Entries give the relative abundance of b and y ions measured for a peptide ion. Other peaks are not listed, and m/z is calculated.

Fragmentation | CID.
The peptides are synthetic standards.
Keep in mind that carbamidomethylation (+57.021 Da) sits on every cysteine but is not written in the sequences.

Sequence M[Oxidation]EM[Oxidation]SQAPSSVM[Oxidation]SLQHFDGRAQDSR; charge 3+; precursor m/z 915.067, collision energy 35
[262.151,40] [y2+]
[277.085,10] [b2+]
[395.202,40] [y7++]
[424.121,40] [b3+]
[511.153,20] [b4+]
[526.249,20] [y9++]
[576.274,10] [y5+]
[594.779,40] [y10++]
[639.211,60] [b5+]
[658.808,20] [y11++]
[710.248,110] [b6+]
[715.350,20] [y12++]
[732.375,10] [y6+]
[758.866,30] [y13++]
[789.396,60] [y7+]
[807.301,10] [b7+]
[832.384,30] [y14++]
[881.918,140] [y15++]
[894.333,690] [b8+]
[904.423,20] [y8+]
[925.434,20] [y16++]
[968.950,20] [y17++]
[1017.477,1000] [y18++]
[1052.995,470] [y19++]
[1084.464,10] [b19++]
[1117.024,80] [y20++]
[1119.982,10] [b20++]
[1160.540,210] [y21++]
[1227.469,10] [b11+]
[1234.058,60] [y22++]
[1241.525,300] [b22++]

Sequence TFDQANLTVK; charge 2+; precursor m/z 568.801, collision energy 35
[246.181,55] [y2+]
[249.123,286] [b2+]
[347.229,176] [y3+]
[364.150,99] [b3+]
[444.743,77] [y8++]
[460.313,88] [y4+]
[492.209,88] [b4+]
[518.277,99] [y9++]
[574.356,77] [y5+]
[645.393,231] [y6+]
[677.289,44] [b6+]
[773.452,209] [y7+]
[790.373,66] [b7+]
[888.479,1000] [y8+]
[891.421,33] [b8+]
[990.489,77] [b9+]

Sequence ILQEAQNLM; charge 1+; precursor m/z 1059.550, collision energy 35
[484.277,10] [b4+]
[505.244,30] [y4+]
[555.314,70] [b5+]
[576.281,30] [y5+]
[683.372,110] [b6+]
[705.324,20] [y6+]
[797.415,190] [b7+]
[833.382,70] [y7+]
[910.499,1000] [b8+]

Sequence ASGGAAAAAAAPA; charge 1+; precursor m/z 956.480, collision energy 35
[415.194,10] [b6+]
[471.256,10] [y6+]
[486.231,40] [b7+]
[542.293,10] [y7+]
[557.268,90] [b8+]
[628.305,260] [b9+]
[699.342,1000] [b10+]
[770.379,180] [b11+]
[798.410,10] [y11+]
[867.432,100] [b12+]

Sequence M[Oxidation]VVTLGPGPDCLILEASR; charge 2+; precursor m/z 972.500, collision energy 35
[333.188,20] [y3+]
[346.180,60] [b3+]
[447.227,30] [b4+]
[462.231,30] [y4+]
[560.311,60] [b5+]
[575.315,80] [y5+]
[617.333,100] [b6+]
[664.337,60] [y12++]
[688.399,30] [y6+]
[692.848,80] [y13++]
[749.390,30] [y14++]
[771.407,30] [b8+]
[799.914,90] [y15++]
[801.483,10] [y7+]
[849.448,110] [y16++]
[961.514,40] [y8+]
[1173.593,90] [y10+]
[1230.615,50] [y11+]
[1256.601,30] [b12+]
[1327.667,760] [y12+]
[1369.685,60] [b13+]
[1384.689,1000] [y13+]
[1482.770,40] [b14+]
[1497.773,120] [y14+]
[1598.821,150] [y15+]
[1611.812,40] [b15+]
[1682.849,20] [b16+]
[1697.889,20] [y16+]
[1769.881,10] [b17+]

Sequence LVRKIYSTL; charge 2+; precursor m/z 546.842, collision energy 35
[213.160,60] [b2+]
[233.150,230] [y2+]
[249.182,40] [b4++]
[305.724,10] [b5++]
[320.182,50] [y3+]
[369.261,130] [b3+]
[387.255,100] [b6++]
[430.771,120] [b7++]
[440.766,160] [y7++]
[481.295,560] [b8++]
[483.245,70] [y4+]
[490.300,1000] [y8++]
[497.356,190] [b4+]
[596.329,10] [y5+]
[610.440,530] [b5+]
[724.424,70] [y6+]
[773.503,640] [b6+]
[860.535,210] [b7+]
[880.525,90] [y7+]
[961.583,30] [b8+]
[979.594,30] [y8+]

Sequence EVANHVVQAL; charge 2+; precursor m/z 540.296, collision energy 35
[203.139,222] [y2+]
[229.118,22] [b2+]
[300.155,11] [b3+]
[331.198,244] [y3+]
[375.201,22] [b7++]
[390.722,22] [y7++]
[426.240,33] [y8++]
[430.266,178] [y4+]
[439.230,144] [b8++]
[474.749,1000] [b9++]
[529.334,22] [y5+]
[551.257,11] [b5+]
[650.326,56] [b6+]
[749.394,389] [b7+]
[780.436,22] [y7+]
[851.473,67] [y8+]
[877.453,333] [b8+]
[948.490,67] [b9+]
[950.542,11] [y9+]

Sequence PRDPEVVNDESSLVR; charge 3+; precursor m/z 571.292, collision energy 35
[175.119,83] [y1+]
[254.161,83] [b2+]
[274.187,125] [y2+]
[298.145,42] [b5++]
[347.680,292] [b6++]
[369.188,83] [b3+]
[387.271,125] [y3+]
[397.214,458] [b7++]
[403.206,83] [y7++]
[454.235,375] [b8++]
[460.228,333] [y8++]
[466.241,83] [b4+]
[474.303,250] [y4+]
[509.762,250] [y9++]
[511.749,708] [b9++]
[559.296,542] [y10++]
[561.336,1000] [y5+]
[595.283,292] [b5+]
[619.786,208] [b11++]
[663.302,83] [b12++]
[672.344,125] [y12++]
[690.378,417] [y6+]
[694.352,958] [b6+]
[719.844,208] [b13++]
[729.857,42] [y13++]
[769.378,250] [b14++]
[793.420,458] [b7+]
[805.405,458] [y7+]
[807.908,125] [y14++]
[907.463,83] [b8+]
[919.448,583] [y8+]
[1018.516,42] [y9+]

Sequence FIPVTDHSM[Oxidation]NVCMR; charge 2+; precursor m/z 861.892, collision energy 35
[466.190,20] [y3+]
[633.755,50] [y10++]
[679.301,20] [y5+]
[731.815,1000] [y12++]
[810.414,30] [b7+]
[826.337,20] [y6+]
[913.369,50] [y7+]
[1050.428,60] [y8+]
[1165.455,30] [y9+]
[1257.593,20] [b11+]
[1266.502,40] [y10+]
[1462.624,40] [y12+]

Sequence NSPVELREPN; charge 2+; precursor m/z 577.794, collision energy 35
[202.082,20] [b2+]
[230.114,40] [y2+]
[359.156,10] [y3+]
[398.203,10] [b4+]
[477.256,1000] [y8++]
[511.767,30] [b9++]
[515.257,70] [y4+]
[520.772,50] [y9++]
[527.246,20] [b5+]
[628.341,90] [y5+]
[640.330,20] [b6+]
[757.384,90] [y6+]
[796.431,30] [b7+]
[856.452,20] [y7+]
[925.474,80] [b8+]
[953.505,150] [y8+]

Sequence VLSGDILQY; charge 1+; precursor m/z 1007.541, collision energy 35
[310.140,20] [y2+]
[423.224,50] [y3+]
[472.240,120] [b5+]
[536.308,30] [y4+]
[585.324,470] [b6+]
[698.408,590] [b7+]
[708.356,30] [y6+]
[795.388,180] [y7+]
[826.467,1000] [b8+]
[908.472,20] [y8+]

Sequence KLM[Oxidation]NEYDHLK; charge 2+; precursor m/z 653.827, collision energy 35
[242.186,48] [b2+]
[260.197,95] [y2+]
[389.222,32] [b3+]
[397.256,428] [y3+]
[398.189,79] [b6++]
[512.283,63] [y4+]
[524.232,1000] [b8++]
[533.237,79] [y8++]
[580.774,524] [b9++]
[589.779,524] [y9++]
[632.307,222] [b5+]
[675.346,143] [y5+]
[795.371,48] [b6+]
[804.389,48] [y6+]
[910.398,683] [b7+]
[918.432,159] [y7+]
[1047.456,238] [b8+]
[1065.467,143] [y8+]
[1160.541,159] [b9+]
[1178.551,175] [y9+]

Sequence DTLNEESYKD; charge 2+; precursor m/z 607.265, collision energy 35
[217.082,92] [b2+]
[262.140,214] [y2+]
[330.166,82] [b3+]
[425.203,204] [y3+]
[442.685,10] [y7++]
[444.209,102] [b4+]
[499.227,459] [y8++]
[512.235,357] [y4+]
[540.746,1000] [b9++]
[549.751,337] [y9++]
[573.251,316] [b5+]
[641.278,255] [y5+]
[702.294,347] [b6+]
[770.320,275] [y6+]
[789.326,143] [b7+]
[884.363,684] [y7+]
[952.389,571] [b8+]
[997.447,449] [y8+]
[1080.484,153] [b9+]